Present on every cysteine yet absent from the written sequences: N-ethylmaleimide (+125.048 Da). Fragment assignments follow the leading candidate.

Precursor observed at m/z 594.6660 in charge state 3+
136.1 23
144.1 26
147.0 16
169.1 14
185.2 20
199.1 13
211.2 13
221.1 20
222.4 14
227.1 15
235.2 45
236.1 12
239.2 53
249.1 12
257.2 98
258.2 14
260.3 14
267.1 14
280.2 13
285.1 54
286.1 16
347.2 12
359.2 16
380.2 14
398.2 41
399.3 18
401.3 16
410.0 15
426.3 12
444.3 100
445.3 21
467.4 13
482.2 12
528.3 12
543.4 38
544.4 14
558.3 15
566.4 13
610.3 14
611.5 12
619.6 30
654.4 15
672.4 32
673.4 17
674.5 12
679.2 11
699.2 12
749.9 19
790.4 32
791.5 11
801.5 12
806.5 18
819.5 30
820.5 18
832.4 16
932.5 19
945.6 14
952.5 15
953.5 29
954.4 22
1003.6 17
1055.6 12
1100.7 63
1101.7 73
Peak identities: [(147.0, "y1 +K"), (260.3, "y2 +L"), (347.2, "y3 +S"), (444.3, "y4 +P"), (543.4, "y5 +V"), (672.4, "y6 +E"), (819.5, "y7 +F"), (932.5, "y8 +L"), (1003.6, "y9 +A"), (1100.7, "y10 +P"), (619.6, "y11++ +H"), (285.1, "b2 +(ac)-EL"), (398.2, "b3 +L"), (482.2, "b8++"), (267.1, "b2-H2O"), (380.2, "b3-H2O"), (832.4, "b7-H2O"), (945.6, "b8-H2O"), (144.1, "a1"), (257.2, "a2"), (654.4, "y6-H2O or a5"), (445.3, "y4 13C"), (544.4, "y5 13C"), (673.4, "y6 13C"), (820.5, "y7 13C")]
Best candidate: (ac)-ELLFHPALFEVPSLK (likely, 80%); something unlisted (unlikely, 20%)
Precursor neutral mass: 1780.976 Da

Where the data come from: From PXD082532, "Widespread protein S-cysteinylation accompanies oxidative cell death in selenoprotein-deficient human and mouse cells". The study's record names Homo sapiens and Mus musculus. The sample: extract: in-gel tryptic digest. Enzyme used for proteolysis: trypsin. The spectra come from Orbitrap Fusion Lumos, and fragmentation was by HCD. The fragment scans are low resolution (about ±0.5 m/z).